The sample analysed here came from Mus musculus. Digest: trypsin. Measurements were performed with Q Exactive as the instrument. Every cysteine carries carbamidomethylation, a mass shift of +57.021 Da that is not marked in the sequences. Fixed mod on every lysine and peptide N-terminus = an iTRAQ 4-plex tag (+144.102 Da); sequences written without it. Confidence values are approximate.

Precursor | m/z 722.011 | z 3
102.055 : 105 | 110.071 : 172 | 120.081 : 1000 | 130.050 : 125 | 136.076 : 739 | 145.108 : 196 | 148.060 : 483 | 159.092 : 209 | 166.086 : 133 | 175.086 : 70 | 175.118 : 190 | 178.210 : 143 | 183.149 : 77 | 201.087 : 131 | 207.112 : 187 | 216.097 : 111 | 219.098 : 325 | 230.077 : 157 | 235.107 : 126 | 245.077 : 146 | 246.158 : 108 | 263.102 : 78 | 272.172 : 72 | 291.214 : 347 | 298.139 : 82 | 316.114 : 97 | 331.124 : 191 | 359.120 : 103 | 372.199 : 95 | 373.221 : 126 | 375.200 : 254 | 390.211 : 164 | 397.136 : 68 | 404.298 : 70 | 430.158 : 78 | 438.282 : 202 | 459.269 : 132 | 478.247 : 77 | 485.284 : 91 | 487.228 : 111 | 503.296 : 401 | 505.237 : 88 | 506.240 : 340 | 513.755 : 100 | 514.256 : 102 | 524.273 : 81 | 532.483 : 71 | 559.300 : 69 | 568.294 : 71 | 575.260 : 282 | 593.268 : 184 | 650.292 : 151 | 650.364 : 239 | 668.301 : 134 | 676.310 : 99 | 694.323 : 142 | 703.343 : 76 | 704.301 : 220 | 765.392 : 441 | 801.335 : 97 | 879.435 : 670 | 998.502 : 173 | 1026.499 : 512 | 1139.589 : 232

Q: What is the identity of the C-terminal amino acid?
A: Glutamate, E.

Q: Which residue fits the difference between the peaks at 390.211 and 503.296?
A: The difference is 113.085, which corresponds to leucine or isoleucine (L/I), residue mass 113.084.

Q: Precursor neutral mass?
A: 2163.011 Da, found by subtracting 1.00728 from the m/z and multiplying the difference by 3.

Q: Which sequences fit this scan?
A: SGTIFDNFLITNDEAYAE - 0.99

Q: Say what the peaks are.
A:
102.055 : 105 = immonium E | 110.071 : 172 = ? | 120.081 : 1000 = immonium F | 130.050 : 125 = y1-H2O | 136.076 : 739 = immonium Y | 145.108 : 196 = tag ion | 148.060 : 483 = y1 | 159.092 : 209 = ? | 166.086 : 133 = ? | 175.086 : 70 = ? | 175.118 : 190 = ? | 178.210 : 143 = ? | 183.149 : 77 = ? | 201.087 : 131 = y2-H2O | 207.112 : 187 = internal AY-CO | 216.097 : 111 = internal TN | 219.098 : 325 = y2 | 230.077 : 157 = internal DN | 235.107 : 126 = internal AY | 245.077 : 146 = internal DE | 246.158 : 108 = ? | 263.102 : 78 = internal FD | 272.172 : 72 = ? | 291.214 : 347 = ? | 298.139 : 82 = ? | 316.114 : 97 = internal DEA | 331.124 : 191 = internal TND | 359.120 : 103 = internal NDE | 372.199 : 95 = b3-H2O | 373.221 : 126 = ? | 375.200 : 254 = ? | 390.211 : 164 = b3 | 397.136 : 68 = ? | 404.298 : 70 = ? | 430.158 : 78 = internal NDEA | 438.282 : 202 = ? | 459.269 : 132 = ? | 478.247 : 77 = ? | 485.284 : 91 = b4-H2O | 487.228 : 111 = ? | 503.296 : 401 = b4 | 505.237 : 88 = ? | 506.240 : 340 = ? | 513.755 : 100 = ? | 514.256 : 102 = ? | 524.273 : 81 = ? | 532.483 : 71 = ? | 559.300 : 69 = ? | 568.294 : 71 = ? | 575.260 : 282 = ? | 593.268 : 184 = ? | 650.292 : 151 = ? | 650.364 : 239 = b5 | 668.301 : 134 = ? | 676.310 : 99 = ? | 694.323 : 142 = ? | 703.343 : 76 = ? | 704.301 : 220 = ? | 765.392 : 441 = b6 | 801.335 : 97 = ? | 879.435 : 670 = b7 | 998.502 : 173 = a8 | 1026.499 : 512 = b8 | 1139.589 : 232 = b9

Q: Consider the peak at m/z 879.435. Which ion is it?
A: The peak at m/z 879.435 is the ion b7, which here means the first 7 residues (SGTIFDN), charge 1+.

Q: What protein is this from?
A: Calreticulin (Calr, P14211), residues 323 to 340.

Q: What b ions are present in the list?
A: b3, b4, b5, b6, b7, b8 and b9.

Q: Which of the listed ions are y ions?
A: y1 and y2.